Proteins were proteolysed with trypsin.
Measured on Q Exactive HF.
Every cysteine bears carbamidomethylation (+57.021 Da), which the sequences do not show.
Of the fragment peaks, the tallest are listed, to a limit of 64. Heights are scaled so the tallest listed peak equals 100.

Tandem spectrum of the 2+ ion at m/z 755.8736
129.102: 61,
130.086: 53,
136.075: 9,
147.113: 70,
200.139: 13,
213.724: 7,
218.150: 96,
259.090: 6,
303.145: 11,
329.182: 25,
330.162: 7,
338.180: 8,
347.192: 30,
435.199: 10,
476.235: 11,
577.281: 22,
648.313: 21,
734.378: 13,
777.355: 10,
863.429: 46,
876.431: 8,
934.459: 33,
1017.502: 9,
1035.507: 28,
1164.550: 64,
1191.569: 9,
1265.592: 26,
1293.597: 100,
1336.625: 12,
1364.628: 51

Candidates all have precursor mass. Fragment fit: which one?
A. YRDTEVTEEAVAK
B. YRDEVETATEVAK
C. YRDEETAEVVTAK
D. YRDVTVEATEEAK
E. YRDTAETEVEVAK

YRDVTVEATEEAK, option D. Match counts for b and y ions: 6 for A, 6 for B, 6 for C, 17 for D and 6 for E.

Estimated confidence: 0.99
Peak assignments: y1-H2O at 129.102; y1-NH3 at 130.086; imm. Y at 136.075; y1 at 147.113; y2-H2O at 200.139; y2 at 218.150; int. EE at 259.090; b2-NH3 at 303.145; y3-H2O at 329.182; y3-NH3 at 330.162; y3 at 347.192; b3 at 435.199; y4 at 476.235; y5 at 577.281; y6 at 648.313; b6 at 734.378; y7 at 777.355; b7 at 863.429; y8 at 876.431; b8 at 934.459; b9-H2O at 1017.502; b9 at 1035.507; b10 at 1164.550; y11 at 1191.569; a11 at 1265.592; b11 at 1293.597; b12 at 1364.628